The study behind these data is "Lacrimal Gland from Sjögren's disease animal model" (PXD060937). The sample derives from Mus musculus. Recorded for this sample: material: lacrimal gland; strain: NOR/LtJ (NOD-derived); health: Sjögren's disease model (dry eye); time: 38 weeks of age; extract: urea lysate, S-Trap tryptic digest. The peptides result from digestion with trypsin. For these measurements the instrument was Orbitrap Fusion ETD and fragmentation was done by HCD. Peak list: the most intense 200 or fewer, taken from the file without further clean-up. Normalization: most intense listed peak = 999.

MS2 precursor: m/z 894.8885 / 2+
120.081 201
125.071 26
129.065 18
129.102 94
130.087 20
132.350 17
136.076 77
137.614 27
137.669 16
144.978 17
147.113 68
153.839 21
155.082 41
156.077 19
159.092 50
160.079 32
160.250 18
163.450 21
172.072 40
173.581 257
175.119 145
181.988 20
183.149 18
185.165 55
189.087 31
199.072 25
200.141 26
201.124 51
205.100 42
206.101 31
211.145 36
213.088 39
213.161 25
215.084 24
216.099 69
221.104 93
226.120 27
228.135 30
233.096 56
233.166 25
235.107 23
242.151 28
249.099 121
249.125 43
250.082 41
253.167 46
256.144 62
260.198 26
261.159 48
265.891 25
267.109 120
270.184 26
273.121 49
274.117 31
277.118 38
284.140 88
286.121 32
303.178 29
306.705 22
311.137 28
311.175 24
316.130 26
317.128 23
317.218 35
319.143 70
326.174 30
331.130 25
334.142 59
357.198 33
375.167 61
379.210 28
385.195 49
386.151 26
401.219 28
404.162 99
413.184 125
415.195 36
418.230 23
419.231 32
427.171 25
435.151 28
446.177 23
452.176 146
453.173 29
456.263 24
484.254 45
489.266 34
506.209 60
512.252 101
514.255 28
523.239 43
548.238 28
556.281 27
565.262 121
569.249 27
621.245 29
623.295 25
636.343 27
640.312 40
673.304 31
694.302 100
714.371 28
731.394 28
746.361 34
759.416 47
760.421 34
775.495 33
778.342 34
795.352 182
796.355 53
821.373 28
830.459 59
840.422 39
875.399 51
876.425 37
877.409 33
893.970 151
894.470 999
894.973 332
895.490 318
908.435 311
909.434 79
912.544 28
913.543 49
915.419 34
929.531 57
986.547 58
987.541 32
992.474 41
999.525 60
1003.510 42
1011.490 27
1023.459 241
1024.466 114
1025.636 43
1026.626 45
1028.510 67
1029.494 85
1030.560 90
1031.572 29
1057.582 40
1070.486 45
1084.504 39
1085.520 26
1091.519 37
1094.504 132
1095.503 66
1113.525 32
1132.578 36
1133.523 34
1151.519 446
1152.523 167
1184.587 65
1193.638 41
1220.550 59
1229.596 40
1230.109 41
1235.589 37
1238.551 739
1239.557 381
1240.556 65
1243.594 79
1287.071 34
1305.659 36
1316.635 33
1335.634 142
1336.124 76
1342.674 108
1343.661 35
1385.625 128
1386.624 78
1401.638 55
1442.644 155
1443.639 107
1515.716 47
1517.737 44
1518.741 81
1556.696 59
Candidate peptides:
1) MTNGFSGADLTEIC[+45.9877]QR (99%)
Chemical formula: C72H117N21O26S3
Source protein: Transitional endoplasmic reticulum ATPase (Vcp, Q01853)
Species: Mus musculus
Neutral mass: 1787.762 Da
Order taken from the database: M1-T2
Assigned peaks: 175.12 -> y1, 303.18 -> y2, 452.18 -> y3, 565.26 -> y4, 694.30 -> y5, 795.35 -> y6, 908.44 -> y7, 1023.46 -> y8, 1094.50 -> y9, 1151.52 -> y10, 1238.55 -> y11, 1385.63 -> y12, 1442.64 -> y13, 1556.70 -> y14, 233.10 -> b2, 404.16 -> b4, 435.15 -> y3-NH3, 548.24 -> y4-NH3, 1133.52 -> y10-H2O, 1220.55 -> y11-H2O, 215.08 -> b2-H2O, 386.15 -> b4-H2O, 205.10 -> a2, 319.14 -> a3, 129.07 -> int. GA, 172.07 -> int. NG, 216.10 -> int. TN, 235.11 -> int. FS, 273.12 -> int. TNG, 120.08 -> Imm-F, 796.36 -> y6 isotope, 909.43 -> y7 isotope, 1024.47 -> y8 isotope, 1095.50 -> y9 isotope, 1152.52 -> y10 isotope, 1239.56 -> y11 isotope, 1240.56 -> y11 2nd isotope, 1386.62 -> y12 isotope, 1443.64 -> y13 isotope